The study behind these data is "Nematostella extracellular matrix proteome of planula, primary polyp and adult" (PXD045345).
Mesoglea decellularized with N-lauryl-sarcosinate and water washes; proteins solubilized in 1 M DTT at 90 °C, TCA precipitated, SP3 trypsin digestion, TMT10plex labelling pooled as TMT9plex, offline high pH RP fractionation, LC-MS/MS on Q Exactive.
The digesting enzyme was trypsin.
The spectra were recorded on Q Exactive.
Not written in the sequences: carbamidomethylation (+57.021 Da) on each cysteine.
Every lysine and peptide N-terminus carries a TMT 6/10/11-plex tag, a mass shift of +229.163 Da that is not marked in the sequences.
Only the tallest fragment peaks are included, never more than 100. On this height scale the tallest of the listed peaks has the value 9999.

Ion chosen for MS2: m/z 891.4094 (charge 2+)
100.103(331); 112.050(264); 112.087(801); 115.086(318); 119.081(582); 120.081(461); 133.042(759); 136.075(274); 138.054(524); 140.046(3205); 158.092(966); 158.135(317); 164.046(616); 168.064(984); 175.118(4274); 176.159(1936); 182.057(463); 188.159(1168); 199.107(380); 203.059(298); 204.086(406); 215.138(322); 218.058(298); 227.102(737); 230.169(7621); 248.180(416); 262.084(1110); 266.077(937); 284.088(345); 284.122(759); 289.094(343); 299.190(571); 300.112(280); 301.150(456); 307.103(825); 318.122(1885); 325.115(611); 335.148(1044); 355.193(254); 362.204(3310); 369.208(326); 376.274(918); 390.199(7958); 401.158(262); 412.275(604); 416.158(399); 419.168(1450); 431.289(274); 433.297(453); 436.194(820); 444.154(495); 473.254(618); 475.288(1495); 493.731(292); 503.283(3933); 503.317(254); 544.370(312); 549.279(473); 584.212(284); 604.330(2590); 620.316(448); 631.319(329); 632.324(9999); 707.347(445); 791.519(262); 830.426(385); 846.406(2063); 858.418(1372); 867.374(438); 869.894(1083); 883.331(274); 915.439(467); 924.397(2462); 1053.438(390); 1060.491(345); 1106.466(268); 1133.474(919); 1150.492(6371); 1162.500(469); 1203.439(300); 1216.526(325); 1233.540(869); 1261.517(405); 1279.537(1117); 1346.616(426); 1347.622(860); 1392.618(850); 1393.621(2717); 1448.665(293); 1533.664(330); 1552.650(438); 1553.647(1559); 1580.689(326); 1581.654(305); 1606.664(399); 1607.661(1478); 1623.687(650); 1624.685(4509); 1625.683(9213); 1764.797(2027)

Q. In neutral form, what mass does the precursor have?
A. The neutral mass is 1780.804 Da, from (m/z − 1.00728) × 2.

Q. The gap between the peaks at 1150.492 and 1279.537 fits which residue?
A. Delta = 129.045; match: glutamate (E) (residue mass 129.043).

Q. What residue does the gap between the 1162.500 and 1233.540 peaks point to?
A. The match is alanine (A): gap 71.040, residue mass 71.037.

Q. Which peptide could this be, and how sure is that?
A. CLEPEGCSAITCR (0.99)

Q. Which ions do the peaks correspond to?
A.
- imm(R-NH3), 112.087
- imm(C(cam)), 133.042
- y1-NH3, 158.092
- y1, 175.118
- internal-EP-CO, 199.107
- internal-IT, 215.138
- internal-GC, 218.058
- internal-EP, 227.102
- intact tag, 230.169
- internal-TC, 262.084
- internal-PEG, 284.122
- y2-NH3, 318.122
- y2, 335.148
- a1, 362.204
- b1, 390.199
- y3-NH3, 419.168
- y3, 436.194
- internal-PEGC, 444.154
- a2, 475.288
- b2, 503.283
- y4, 549.279
- a3, 604.330
- y5, 620.316
- b3, 632.324
- y6, 707.347
- a5, 830.426
- b5, 858.418
- y7, 867.374
- b6, 915.439
- y8, 924.397
- y9, 1053.438
- y10-NH3, 1133.474
- y10, 1150.492
- b8, 1162.500
- b9, 1233.540
- y11-H2O, 1261.517
- y11, 1279.537
- b10, 1346.616
- y12, 1392.618

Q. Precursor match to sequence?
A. The deviation from the calculated m/z of 891.4127 is -3.7 ppm.